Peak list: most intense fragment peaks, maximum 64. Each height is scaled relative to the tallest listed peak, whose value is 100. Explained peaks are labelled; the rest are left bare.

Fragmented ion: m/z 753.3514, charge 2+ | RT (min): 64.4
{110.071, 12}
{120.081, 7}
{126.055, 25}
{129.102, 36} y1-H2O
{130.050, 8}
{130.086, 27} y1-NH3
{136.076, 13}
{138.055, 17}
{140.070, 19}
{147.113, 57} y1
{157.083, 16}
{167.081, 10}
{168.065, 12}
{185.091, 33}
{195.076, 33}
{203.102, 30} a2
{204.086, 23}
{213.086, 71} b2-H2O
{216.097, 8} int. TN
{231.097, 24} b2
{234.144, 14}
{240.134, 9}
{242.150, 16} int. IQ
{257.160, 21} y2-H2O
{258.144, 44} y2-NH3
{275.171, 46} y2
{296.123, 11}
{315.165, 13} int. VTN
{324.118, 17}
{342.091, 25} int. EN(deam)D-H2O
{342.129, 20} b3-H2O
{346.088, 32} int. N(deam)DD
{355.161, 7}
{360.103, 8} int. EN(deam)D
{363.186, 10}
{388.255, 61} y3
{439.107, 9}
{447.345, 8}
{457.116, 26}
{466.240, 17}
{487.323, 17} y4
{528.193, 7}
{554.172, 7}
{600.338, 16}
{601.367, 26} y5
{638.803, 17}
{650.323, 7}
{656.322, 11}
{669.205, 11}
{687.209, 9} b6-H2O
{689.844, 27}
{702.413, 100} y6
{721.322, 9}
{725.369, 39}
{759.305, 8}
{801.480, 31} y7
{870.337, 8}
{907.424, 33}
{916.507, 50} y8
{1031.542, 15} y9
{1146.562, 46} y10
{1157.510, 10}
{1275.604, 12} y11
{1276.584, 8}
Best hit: ETEN(deam)DDVTNVIQK
Certainty: 99%
Calculated mass: 1504.6893 Da
Mass error: -0.7 ppm
From protein: Importin-8 (IPO8, O15397)
Species: Homo sapiens
Measured neutral mass: 1504.688 Da

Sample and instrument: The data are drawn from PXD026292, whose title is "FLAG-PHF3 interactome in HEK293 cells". The origin of the sample is Homo sapiens. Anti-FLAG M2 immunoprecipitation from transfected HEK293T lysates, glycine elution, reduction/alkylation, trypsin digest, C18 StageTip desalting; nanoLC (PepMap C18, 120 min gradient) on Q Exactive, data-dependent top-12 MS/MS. Experimental condition: strain: HEK293T; material: cells (anti-FLAG immunoprecipitate); time: 48 h after transfection. The proteins underwent trypsin digestion. How were the spectra acquired? On Q Exactive, using HCD.